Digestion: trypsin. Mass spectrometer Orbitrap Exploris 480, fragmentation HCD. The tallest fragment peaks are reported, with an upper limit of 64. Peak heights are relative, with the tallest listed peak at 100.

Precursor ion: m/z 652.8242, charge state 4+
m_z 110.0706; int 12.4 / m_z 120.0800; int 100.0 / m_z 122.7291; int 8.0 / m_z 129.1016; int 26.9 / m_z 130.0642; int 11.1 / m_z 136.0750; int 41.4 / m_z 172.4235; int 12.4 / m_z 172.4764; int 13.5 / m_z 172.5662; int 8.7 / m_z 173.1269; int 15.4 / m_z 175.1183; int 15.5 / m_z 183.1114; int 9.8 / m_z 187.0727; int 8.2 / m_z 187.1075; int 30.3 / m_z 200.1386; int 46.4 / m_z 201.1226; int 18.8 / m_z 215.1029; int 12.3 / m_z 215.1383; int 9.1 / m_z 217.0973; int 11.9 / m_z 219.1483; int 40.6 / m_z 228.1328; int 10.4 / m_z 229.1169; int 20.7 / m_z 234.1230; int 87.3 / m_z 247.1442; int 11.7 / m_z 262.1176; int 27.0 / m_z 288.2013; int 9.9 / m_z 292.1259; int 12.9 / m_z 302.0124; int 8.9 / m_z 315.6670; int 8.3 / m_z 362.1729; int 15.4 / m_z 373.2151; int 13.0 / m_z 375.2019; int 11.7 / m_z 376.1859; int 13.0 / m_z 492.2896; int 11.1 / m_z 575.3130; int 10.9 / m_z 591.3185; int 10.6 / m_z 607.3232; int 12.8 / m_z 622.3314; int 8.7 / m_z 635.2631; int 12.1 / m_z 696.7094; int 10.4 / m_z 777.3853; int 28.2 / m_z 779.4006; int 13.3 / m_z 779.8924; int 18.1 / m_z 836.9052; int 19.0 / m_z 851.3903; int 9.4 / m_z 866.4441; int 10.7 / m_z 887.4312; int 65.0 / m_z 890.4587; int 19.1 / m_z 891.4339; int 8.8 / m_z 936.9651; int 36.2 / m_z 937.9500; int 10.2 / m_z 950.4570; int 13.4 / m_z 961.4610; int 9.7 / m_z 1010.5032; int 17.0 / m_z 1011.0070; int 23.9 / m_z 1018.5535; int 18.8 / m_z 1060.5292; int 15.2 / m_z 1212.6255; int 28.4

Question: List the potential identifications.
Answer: NFIDVFVTDDMVGHKLGEFAPTR
Chance of being right: 99%
Alternatives: nothing close

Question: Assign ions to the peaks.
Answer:
* 110.0706 = immonium H
* 120.0800 = immonium F
* 173.1269 = internal VT-28
* 175.1183 = y1
* 183.1114 = internal VT-18
* 187.1075 = internal DV-28
* 201.1226 = internal VT
* 215.1029 = internal DV
* 219.1483 = internal VF-28
* 229.1169 = internal ID
* 234.1230 = a2
* 247.1442 = internal VF
* 262.1176 = b2
* 373.2151 = y3
* 375.2019 = b3
* 376.1859 = internal FID
* 591.3185 = y5
* 777.3853 = y7
* 779.4006 = y14^2
* 836.9052 = y15^2
* 851.3903 = b15-17^2
* 887.4312 = y16^2
* 890.4587 = y8
* 936.9651 = y17^2
* 1010.5032 = y18^2
* 1011.0070 = y18^2 isotope
* 1018.5535 = y9
* 1212.6255 = y11

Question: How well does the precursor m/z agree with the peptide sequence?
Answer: The error is -4.4 ppm, given a calculated m/z of 652.8271.

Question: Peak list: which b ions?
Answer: b2 and b3.

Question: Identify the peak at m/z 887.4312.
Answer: m/z 887.4312 is y16^2: the last 16 residues (TDDMVGHKLGEFAPTR), charge 2+.

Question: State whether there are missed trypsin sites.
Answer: Missed cleavages: 1; C-terminal to K15.